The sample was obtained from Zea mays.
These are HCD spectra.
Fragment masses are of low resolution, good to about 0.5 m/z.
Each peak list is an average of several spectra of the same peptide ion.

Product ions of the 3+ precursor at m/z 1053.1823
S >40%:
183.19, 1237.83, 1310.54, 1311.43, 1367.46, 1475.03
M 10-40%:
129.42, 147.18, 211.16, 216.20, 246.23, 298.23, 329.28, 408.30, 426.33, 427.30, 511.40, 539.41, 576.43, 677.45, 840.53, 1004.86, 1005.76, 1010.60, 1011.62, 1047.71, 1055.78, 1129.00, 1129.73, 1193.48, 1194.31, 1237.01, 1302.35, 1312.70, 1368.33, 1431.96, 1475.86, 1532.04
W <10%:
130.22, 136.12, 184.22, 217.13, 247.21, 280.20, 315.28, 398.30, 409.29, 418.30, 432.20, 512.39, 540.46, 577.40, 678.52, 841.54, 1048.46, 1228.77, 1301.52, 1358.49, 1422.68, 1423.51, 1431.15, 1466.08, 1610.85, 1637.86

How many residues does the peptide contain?
Number of residues: 30.

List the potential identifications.
  PLSQIFSEFTGGTRPVEGEDGLYTGTGDVK | 0.98

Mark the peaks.
ion	m/z
y1	147.18
y2	246.23
y4	418.30
y6	576.43
y7	677.45
y8	840.53
y10	1010.60
y20++	1004.86
y22++	1129.00
y23++	1193.48
y24++	1237.01
y25++	1310.54
y27++	1431.15
b2	211.16
b3	298.23
b4	426.33
b5	539.41
y14-H2O	1422.68
b3-H2O	280.20
b4-H2O	408.30
b25-H2O++	1311.43
a2	183.19
a4	398.30
a5	511.40
Y immonium	136.12
b4 isotope	427.30
b5 isotope	540.46
y6 isotope	577.40
y7 isotope	678.52
y10 isotope	1011.62